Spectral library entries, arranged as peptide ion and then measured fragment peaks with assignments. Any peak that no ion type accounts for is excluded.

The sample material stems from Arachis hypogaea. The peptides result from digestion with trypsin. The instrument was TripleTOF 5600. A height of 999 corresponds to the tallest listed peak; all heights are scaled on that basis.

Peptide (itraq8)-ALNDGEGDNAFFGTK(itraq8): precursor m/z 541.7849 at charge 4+
305.211	248	whole tag
376.246	999	b1
451.317	736	y1
489.328	269	b2
552.372	85	y2
591.372	106	y3-H2O
603.381	134	b3
609.382	304	y3
718.403	127	b4
756.456	131	y4
775.432	85	b5
1261.618	110	b10
ID confidence: confident, 99%

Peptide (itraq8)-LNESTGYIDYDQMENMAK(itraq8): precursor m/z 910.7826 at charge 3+
322.138	136	internal-TGY
375.137	240	internal-DQM
418.295	701	b1
451.323	695	y1
522.361	554	y2
532.344	310	b2
653.401	206	y3
661.383	345	b3
730.407	204	b4-H2O
748.413	308	b4
767.440	205	y4
849.463	249	b5
888.479	214	b6-H2O
896.490	482	y5
906.468	520	b6
1041.560	308	a7
1069.548	999	b7
1182.622	317	b8
1270.621	154	y8
1297.675	629	b9
ID confidence: confident, 99%